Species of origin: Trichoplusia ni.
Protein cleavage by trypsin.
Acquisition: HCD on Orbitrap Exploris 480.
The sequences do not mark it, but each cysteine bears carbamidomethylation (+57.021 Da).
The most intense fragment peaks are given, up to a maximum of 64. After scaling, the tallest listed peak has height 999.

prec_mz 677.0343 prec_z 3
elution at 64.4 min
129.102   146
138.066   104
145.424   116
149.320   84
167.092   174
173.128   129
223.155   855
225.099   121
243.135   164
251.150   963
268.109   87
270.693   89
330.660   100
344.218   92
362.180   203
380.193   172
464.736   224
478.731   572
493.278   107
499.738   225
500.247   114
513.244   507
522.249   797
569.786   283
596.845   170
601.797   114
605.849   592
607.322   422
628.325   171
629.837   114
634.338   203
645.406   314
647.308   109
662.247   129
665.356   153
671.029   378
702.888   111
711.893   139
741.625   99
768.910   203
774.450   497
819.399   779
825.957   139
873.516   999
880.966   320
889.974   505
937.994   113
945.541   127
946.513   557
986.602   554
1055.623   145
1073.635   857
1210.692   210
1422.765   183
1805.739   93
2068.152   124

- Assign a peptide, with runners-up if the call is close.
  HLEINPDHSIVETLRQK (prob. 99%)

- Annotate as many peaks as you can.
  y7 (873.516), b2 (251.150), y9 (1073.635), a2 (223.155), b9++ (522.249), b7 (819.399), y10++ (605.849), b8++ (478.731), y16++ (946.513), y8 (986.602), b9-H2O++ (513.244), y15++ (889.974), y6 (774.450), b5 (607.322), p-H2O+++ (671.029), y15-H2O++ (880.966), y5 (645.406), b10-H2O++ (569.786), y10 (1210.692), b3-H2O (362.180), y13++ (768.910), y12 (1422.765), b3 (380.193), b11++ (628.325), y10-H2O++ (596.845), LE internal (243.135), y1-H2O (129.102), y9-H2O (1055.623), y12++ (711.893), HS internal (225.099), y16-NH3++ (937.994), y12-H2O++ (702.888), b4 (493.278)

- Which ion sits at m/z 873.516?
  Ion: y7. m/z: 873.516. Corresponds to the last 7 residues (VETLRQK), charge 1+.

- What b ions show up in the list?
  b2, b3, b4, b5, b7, b8, b9 and b11.